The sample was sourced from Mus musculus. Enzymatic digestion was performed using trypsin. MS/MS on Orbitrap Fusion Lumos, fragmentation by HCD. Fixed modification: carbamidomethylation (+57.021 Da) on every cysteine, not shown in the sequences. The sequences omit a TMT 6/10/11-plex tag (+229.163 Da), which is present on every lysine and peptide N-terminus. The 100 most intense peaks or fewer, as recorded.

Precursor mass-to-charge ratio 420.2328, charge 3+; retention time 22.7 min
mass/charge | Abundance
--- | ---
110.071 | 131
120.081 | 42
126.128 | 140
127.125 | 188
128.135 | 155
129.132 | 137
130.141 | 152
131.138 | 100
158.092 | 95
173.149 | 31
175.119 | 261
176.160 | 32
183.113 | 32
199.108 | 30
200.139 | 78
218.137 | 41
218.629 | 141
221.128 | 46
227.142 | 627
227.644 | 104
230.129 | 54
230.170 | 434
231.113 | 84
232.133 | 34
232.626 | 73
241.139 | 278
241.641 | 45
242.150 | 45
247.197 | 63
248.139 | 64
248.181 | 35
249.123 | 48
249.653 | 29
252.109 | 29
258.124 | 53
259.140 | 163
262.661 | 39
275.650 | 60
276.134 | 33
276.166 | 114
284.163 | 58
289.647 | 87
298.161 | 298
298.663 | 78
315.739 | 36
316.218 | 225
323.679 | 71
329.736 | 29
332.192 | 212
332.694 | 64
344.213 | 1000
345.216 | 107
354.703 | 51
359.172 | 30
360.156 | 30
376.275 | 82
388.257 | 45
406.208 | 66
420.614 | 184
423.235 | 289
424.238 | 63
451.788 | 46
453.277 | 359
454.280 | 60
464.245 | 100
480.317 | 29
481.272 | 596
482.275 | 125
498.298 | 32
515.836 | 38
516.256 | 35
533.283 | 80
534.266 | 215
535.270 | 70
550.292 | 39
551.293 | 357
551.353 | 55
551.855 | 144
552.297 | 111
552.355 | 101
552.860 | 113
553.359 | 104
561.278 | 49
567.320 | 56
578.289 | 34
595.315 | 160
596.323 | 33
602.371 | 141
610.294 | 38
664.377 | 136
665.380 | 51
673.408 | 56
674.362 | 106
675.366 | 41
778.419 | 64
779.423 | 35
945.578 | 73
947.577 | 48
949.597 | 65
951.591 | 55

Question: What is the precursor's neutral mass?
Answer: Taking the proton mass 1.00728 off the m/z and then multiplying by 3 gives 1257.677 Da.

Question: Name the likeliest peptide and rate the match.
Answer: NHNIQFTR
Reliability: 0.99

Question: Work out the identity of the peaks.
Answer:
y1: 175.119
y2: 276.166
y3: 423.235
y4: 551.293
y5: 664.377
y6: 778.419
b1: 344.213
b2: 481.272
b2^2: 241.139
b3: 595.315
b3^2: 298.161
b4^2: 354.703
y1-NH3: 158.092
y2-NH3: 259.140
y3-NH3: 406.208
y4-H2O: 533.283
y4-NH3: 534.266
b2-NH3: 464.245
b2-H2O^2: 232.133
b2-NH3^2: 232.626
b3-NH3: 578.289
b3-NH3^2: 289.647
a1: 316.218
a2: 453.277
a3: 567.320
internal FT-CO: 221.128
internal FT-H2O: 231.113
internal IQ: 242.150
internal QF-CO: 248.139
internal FT: 249.123
internal HN: 252.109
internal QF: 276.134
imm. H: 110.071
imm. F: 120.081
intact tag: 230.170
tag reporter: 126.128
tag reporter: 127.125
tag reporter: 128.135
tag reporter: 129.132
tag reporter: 130.141
tag reporter: 131.138
b2^2 13C: 241.641
b3^2 13C: 298.663
b1 13C: 345.216
y3 13C: 424.238
a2 13C: 454.280
b2 13C: 482.275
y4-NH3 13C: 535.270
y4 13C: 552.297
b3 13C: 596.323
y5 13C: 665.380
y6 13C: 779.423